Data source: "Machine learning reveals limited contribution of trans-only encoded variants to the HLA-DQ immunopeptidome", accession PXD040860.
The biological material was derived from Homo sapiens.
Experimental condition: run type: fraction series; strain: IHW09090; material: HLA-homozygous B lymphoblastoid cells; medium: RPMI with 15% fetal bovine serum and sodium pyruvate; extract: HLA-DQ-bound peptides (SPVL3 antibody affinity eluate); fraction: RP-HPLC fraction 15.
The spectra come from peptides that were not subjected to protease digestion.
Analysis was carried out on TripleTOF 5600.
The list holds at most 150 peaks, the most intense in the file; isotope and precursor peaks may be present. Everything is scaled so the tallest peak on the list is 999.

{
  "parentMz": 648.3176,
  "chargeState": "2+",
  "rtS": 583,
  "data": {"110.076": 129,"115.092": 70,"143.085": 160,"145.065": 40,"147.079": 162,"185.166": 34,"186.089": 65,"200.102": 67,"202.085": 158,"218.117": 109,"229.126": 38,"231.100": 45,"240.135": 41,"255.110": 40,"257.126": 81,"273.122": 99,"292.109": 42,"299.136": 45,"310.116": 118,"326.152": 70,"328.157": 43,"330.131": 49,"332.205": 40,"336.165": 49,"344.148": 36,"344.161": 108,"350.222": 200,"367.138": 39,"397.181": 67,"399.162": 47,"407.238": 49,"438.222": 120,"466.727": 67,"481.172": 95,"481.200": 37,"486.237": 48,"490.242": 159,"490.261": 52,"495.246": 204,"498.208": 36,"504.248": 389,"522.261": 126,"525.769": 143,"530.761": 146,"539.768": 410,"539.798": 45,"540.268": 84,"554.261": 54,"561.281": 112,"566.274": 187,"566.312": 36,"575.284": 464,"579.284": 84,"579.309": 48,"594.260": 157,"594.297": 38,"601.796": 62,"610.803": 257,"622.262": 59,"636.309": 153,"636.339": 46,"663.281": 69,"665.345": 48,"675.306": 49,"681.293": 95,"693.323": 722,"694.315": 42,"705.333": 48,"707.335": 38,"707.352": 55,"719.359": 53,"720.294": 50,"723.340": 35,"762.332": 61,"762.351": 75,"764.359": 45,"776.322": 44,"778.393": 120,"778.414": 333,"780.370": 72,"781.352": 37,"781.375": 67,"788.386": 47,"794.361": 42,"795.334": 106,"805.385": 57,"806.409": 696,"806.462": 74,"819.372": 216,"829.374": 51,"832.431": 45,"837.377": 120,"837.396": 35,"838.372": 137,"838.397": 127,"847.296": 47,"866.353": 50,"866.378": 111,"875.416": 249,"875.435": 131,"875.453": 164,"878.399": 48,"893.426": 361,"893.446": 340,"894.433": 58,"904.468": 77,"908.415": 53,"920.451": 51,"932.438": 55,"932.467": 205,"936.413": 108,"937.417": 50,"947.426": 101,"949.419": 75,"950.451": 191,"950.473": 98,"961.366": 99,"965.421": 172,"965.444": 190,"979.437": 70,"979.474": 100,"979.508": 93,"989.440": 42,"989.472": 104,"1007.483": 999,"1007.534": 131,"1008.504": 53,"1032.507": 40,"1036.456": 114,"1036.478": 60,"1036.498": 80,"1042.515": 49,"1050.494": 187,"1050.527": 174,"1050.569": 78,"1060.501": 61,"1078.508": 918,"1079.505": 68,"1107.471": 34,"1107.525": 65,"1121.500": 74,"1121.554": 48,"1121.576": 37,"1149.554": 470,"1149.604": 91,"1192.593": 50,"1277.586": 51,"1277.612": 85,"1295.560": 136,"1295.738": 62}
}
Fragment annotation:
ion	m/z
b(12)	1007.483
b(13)	1078.508
b(8)	693.323
b(9)	806.409
b(14)	1149.554
b(14)++	575.284
b(13)++	539.768
b(12)++	504.248
b(10)	893.446
a(9)	778.414
b(15)++	610.803
b(11)-H2O	932.467
b(12)-H2O++	495.246
b(3)	350.222
b(14)-H2O++	566.274
a(13)	1050.527
y(2)	147.079
y(7)	490.242
int(SGG)	202.085
b(7)	636.309
b(13)-H2O++	530.761
b(10)-H2O	875.435
b(5)	522.261
b(10)-H2O++	438.222
int(HGD)	310.116
b(6)-H2O	561.281
y(3)	218.117
b(12)-H2O	989.472
int(SGGA)	273.122
b(11)	950.473
b(6)	579.284
b(13)++ isotope	540.268
int(GGAA)	257.126
b(13) isotope	1079.505
b(11)-H2O++	466.727
y(3)-H2O	200.102
int(GGA)	186.089
b(15)-H2O++	601.796
b(13)-H2O	1060.501
b(4)	407.238
b(8)-H2O	675.306
a(8)	665.345
b(9)-H2O	788.386
b(8) isotope	694.315
b(3)-H2O	332.205
int(HGDG)	367.138
a(14)	1121.576
a(2)	185.166
Assignment: VIHGDGGGLSGGAAAG, near certain
Elemental formula: C53H86N18O20; Calculated monoisotopic mass: 1294.6266 Da; Cleavages seen: 13 of 15; Protein: Macrophage-expressed gene 1 protein (MPEG1, Q2M385); Protein's organism: Homo sapiens